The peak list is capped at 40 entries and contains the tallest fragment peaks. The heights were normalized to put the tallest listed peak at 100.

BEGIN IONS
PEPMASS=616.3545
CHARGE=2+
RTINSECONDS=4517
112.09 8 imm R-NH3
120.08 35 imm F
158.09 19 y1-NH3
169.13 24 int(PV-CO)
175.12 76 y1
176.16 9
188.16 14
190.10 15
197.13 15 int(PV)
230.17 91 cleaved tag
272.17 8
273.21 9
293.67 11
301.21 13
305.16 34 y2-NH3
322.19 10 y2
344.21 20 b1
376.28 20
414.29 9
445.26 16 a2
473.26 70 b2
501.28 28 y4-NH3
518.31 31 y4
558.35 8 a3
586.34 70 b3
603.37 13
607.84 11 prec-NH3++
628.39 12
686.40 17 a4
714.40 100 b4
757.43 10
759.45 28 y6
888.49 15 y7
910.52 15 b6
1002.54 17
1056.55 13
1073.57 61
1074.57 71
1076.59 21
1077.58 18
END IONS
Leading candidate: (+229.16)-NELQPVFR 0.99
Formula: C53[13C]4H91N14[15N]O15; Error: +1.7 ppm; Intensity explained: 68%; Cleavages seen: 6 of 7; Protein match: Vacuolar transporter chaperone complex subunit 2 (VTC2, P43585); Measured neutral mass: 1230.694 Da; Order not shown by the fragments: P5-V6

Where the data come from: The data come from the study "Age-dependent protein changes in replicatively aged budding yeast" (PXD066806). The sample derives from Saccharomyces cerevisiae. Digestion protease: trypsin. Analysis was carried out on Q Exactive.